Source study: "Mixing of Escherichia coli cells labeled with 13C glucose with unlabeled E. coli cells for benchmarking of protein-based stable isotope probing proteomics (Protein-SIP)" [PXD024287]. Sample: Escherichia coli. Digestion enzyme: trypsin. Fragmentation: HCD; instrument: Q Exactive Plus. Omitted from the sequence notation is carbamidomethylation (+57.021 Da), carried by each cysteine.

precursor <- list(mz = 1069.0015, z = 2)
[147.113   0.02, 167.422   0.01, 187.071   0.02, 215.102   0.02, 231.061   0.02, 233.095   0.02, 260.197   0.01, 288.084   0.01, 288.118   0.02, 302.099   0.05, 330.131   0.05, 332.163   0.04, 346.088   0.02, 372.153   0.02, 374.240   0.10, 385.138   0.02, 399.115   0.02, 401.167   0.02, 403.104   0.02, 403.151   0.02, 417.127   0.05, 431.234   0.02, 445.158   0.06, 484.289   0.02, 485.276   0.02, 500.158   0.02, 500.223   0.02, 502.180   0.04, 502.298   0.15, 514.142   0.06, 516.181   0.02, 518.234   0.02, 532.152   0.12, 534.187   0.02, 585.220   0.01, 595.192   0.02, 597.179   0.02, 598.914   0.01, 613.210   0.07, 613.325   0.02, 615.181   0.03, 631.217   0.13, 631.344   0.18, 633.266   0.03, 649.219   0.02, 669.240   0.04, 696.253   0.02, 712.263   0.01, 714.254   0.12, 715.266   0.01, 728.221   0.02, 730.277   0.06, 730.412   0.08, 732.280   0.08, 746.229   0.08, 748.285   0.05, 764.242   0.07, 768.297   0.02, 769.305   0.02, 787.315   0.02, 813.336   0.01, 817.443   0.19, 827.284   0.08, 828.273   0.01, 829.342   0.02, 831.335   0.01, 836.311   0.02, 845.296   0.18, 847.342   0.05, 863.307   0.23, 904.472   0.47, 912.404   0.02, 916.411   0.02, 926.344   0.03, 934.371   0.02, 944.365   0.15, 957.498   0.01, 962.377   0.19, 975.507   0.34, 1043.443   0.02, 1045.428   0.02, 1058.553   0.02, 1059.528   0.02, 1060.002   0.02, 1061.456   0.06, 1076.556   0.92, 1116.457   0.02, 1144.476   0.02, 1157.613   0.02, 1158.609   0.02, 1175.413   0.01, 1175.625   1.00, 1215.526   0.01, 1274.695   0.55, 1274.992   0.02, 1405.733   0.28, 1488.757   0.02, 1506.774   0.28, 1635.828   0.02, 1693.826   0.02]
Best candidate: VDDDGETMVVTASSVEQNLK (prob. 0.99)
Molecular formula: C87H145N23O37S; Share of listed intensity explained: 82%; Protein's organism: Escherichia coli; Cleavage: one end was not made by the enzyme; Order taken from the database: V1-D2
Marked peaks:
y1+	147.113
int(GE)	187.071
b2+	215.102
int(DD)	231.061
int(TM)	233.095
y2+	260.197
int(DDG)	288.084
int(GET)	288.118
int(DGE)	302.099
b3+	330.131
int(TMV)	332.163
int(DDD)	346.088
int(EQN)	372.153
y3+	374.240
int(DDGE)	417.127
int(TMVV)	431.234
b4+	445.158
y4-H2O+	484.289
y4-NH3+	485.276
b5+	502.180
y4+	502.298
b6-H2O+	613.210
y5-H2O+	613.325
b6+	631.217
y5+	631.344
b7-H2O+	714.254
y6+	730.412
y7+	817.443
b8-H2O+	845.296
b8+	863.307
y8+	904.472
b9-H2O+	944.365
y9-H2O+	957.498
b9+	962.377
y9+	975.507
b10-H2O+	1043.443
y10-H2O+	1058.553
y10-NH3+	1059.528
precursor-H2O++	1060.002
b10+	1061.456
y10+	1076.556
b11-H2O+	1144.476
y11-H2O+	1157.613
y11-NH3+	1158.609
y11+	1175.625
b12-H2O+	1215.526
y12+	1274.695
y13+	1405.733
y14-H2O+	1488.757
y14+	1506.774
y15+	1635.828